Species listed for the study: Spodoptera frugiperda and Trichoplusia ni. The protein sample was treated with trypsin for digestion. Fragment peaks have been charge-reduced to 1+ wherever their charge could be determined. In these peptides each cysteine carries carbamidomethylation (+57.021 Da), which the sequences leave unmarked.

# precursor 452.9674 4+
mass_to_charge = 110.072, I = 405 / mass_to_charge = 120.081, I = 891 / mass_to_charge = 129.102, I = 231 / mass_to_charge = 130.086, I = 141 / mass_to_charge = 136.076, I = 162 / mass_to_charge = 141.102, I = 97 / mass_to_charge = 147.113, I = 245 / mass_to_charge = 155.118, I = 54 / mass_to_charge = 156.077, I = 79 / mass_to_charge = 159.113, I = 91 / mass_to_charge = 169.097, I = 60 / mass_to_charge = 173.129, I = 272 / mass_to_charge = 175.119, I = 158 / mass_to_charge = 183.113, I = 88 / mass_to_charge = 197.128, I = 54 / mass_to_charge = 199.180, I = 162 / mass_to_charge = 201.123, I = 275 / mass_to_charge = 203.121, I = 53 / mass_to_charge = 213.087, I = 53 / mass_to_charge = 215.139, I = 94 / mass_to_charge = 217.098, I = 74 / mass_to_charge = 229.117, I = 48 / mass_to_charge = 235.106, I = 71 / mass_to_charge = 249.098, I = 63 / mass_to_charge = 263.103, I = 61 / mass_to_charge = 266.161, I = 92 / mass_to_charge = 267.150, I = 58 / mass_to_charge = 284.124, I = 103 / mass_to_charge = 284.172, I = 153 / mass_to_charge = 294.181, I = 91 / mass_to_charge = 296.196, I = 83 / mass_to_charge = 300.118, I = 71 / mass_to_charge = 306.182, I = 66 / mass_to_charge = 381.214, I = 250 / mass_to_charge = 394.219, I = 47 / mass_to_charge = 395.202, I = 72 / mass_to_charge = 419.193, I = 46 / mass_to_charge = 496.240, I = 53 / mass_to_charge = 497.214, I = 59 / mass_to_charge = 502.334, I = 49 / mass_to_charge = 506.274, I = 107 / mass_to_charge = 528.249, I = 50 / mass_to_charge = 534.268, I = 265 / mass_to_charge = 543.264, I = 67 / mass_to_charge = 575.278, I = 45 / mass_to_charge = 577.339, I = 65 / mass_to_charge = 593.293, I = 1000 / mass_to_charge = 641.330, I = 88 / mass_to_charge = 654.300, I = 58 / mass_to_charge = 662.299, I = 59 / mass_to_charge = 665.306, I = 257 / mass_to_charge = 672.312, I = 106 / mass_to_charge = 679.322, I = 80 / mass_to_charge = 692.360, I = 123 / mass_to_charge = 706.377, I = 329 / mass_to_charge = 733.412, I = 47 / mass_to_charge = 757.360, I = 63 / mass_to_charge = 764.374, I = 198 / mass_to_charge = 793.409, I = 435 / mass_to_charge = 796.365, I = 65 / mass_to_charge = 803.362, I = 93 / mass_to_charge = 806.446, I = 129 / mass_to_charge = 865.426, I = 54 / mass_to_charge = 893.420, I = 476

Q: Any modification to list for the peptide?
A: No, none to report.

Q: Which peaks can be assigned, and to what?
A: 110.072 (immonium H); 129.102 (y1-H2O); 130.086 (y1-NH3); 141.102 (a2); 147.113 (y1); 169.097 (b2); 266.161 (y2-H2O); 284.124 (b3); 284.172 (y2); 394.219 (y3-H2O); 395.202 (y3-NH3); 497.214 (int(DLHM)); 506.274 (a5); 534.268 (b5); 543.264 (y4); 654.300 (y5-H2O); 665.306 (b6); 672.312 (y5); 764.374 (b7); 803.362 (y6); 865.426 (a8); 893.420 (b8)

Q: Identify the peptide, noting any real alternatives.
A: PADLHMVEIMEMQHK
Assignment confidence: confident, 99%

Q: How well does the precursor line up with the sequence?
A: The calculated m/z comes out at 452.9678, for an error of -0.8 ppm.

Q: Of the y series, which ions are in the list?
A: y1, y2, y4, y5 and y6.